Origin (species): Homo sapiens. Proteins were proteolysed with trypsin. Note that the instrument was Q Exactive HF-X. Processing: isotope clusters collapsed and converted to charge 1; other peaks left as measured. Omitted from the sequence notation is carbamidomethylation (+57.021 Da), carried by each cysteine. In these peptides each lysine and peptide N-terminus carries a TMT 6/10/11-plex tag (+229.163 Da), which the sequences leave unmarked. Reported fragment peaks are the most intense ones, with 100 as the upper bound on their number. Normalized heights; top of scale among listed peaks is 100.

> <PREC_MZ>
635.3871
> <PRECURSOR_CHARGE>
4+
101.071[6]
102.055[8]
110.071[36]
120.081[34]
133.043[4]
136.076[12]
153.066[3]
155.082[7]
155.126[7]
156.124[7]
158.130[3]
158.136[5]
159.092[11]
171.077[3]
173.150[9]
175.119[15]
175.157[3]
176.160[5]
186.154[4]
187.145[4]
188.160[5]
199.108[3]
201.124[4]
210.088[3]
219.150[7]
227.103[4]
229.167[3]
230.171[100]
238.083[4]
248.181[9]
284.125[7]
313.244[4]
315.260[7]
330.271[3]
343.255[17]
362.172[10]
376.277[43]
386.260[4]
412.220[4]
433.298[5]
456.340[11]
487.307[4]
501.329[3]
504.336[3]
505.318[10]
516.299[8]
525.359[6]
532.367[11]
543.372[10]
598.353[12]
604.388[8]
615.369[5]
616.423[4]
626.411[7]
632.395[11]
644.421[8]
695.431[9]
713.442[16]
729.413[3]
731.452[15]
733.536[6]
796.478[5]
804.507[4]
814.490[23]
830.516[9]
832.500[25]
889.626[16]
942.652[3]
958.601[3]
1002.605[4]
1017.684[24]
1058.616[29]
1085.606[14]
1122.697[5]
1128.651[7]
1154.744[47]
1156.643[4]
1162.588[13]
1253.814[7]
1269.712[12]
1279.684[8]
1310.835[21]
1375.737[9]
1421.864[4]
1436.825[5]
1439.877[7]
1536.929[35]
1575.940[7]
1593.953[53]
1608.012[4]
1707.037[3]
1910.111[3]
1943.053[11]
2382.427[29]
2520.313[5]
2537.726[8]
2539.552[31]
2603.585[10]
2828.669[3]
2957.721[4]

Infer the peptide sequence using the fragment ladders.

At charge 4+, a precursor m/z of 635.3871 gives a neutral mass of 2537.519 Da.

y series, reading in from the C-terminus, initial value water plus a proton (19.018):
y1 376.277: +357.259 = K(+229.16)
y 532.367: +156.090 = a mass that would fit R, or G + V
y 889.626: +357.259 = K(+229.16)
y 1017.684: +128.058 = Q
y 1154.744: +137.060 = H
y 1253.814: +99.070 = V
y 1310.835: +57.021 = G
y 1439.877: +129.042 = E
y 1536.929: +97.052 = P
y 1593.953: +57.024 = G
y 1707.037: +113.084 = L/I
MH+ - last y ion: 831.49 = an unassigned stretch

Take a proton (1.007) as the start and read the b series from the N-terminus:
b1 343.255: +342.248 = L/I with the terminal +229.16
b2 456.340: +113.085 = L/I
b3 543.372: +87.032 = S
b4 644.421: +101.049 = T
b5 731.452: +87.031 = S
b6 832.500: +101.048 = T
b8 1002.605: +170.105 = a mass that would fit A + V, or G + L/I

Putting the steps together: LLSTSTLGPEGVHQK[156.090 Da]K. This is not a full sequence. L is written for L/I.

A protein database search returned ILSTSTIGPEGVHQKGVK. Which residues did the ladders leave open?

GV accounts for the 156.090 gap (calc. 156.090).
Calculated mass 2537.515 Da; observed 2537.519 Da.

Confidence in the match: 99%
Annotated peaks: 230.171 (whole tag), 1593.953 (y11), 1154.744 (y6), 376.277 (y1), 110.071 (imm. H), 1536.929 (y10), 832.500 (b6), 1017.684 (y5), 814.490 (b6-H2O), 1310.835 (y8), 343.255 (b1), 713.442 (b5-H2O), 889.626 (y4), 731.452 (b5), 456.340 (b2), 532.367 (y3), 543.372 (b3), 102.055 (imm. E), 644.421 (b4), 1575.940 (y11-H2O), 626.411 (b4-H2O), 1439.877 (y9), 315.260 (a1), 1253.814 (y7), 155.082 (internal-GP), 284.125 (internal-GPE), 525.359 (b3-H2O), 101.071 (imm. Q), 1002.605 (b8), 804.507 (a6), 201.124 (internal-LS), 1421.864 (y9-H2O), 227.103 (internal-PE), 616.423 (a4), 199.108 (internal-PE-CO), 1707.037 (y12)